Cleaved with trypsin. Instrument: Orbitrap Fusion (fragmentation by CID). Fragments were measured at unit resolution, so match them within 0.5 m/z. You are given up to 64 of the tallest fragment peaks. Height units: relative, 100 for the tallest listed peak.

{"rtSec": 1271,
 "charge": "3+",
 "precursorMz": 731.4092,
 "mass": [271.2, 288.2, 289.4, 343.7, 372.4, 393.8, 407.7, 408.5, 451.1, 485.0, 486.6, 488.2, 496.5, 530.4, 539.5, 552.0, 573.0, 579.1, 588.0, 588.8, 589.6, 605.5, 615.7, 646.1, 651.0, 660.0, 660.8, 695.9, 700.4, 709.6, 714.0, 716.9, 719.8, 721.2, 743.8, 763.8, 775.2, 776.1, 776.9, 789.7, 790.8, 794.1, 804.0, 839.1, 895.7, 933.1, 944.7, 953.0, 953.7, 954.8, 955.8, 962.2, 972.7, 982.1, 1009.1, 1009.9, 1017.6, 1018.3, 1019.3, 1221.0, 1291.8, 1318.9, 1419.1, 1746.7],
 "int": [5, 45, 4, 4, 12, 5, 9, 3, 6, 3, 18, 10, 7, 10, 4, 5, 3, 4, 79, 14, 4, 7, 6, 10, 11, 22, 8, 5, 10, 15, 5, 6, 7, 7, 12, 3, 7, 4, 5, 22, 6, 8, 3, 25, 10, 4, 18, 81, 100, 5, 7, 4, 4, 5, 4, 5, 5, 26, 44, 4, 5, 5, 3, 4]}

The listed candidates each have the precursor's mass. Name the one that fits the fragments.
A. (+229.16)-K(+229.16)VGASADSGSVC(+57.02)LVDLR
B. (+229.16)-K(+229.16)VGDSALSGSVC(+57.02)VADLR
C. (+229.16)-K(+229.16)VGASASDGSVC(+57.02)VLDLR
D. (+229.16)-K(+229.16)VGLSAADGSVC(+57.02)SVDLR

C, (+229.16)-K(+229.16)VGASASDGSVC(+57.02)VLDLR. b and y ions matched to peaks: 22 for A, 9 for B, 24 for C and 9 for D.

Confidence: confident
Interpreted peaks:
m/z 271.2: y2-NH3
m/z 288.2: y2
m/z 343.7: b2++
m/z 372.4: b3++
m/z 407.7: b4++
m/z 486.6: b6++
m/z 530.4: b7++
m/z 588.0: b8++
m/z 646.1: y12++
m/z 651.0: b10-H2O++
m/z 660.0: b10++
m/z 700.4: b11-H2O++
m/z 709.6: b11++
m/z 743.8: b3
m/z 789.7: b12++
m/z 839.1: b13++
m/z 895.7: b14++
m/z 953.0: b15++
m/z 972.7: b6
m/z 1018.3: y9
m/z 1291.8: y12
m/z 1318.9: b10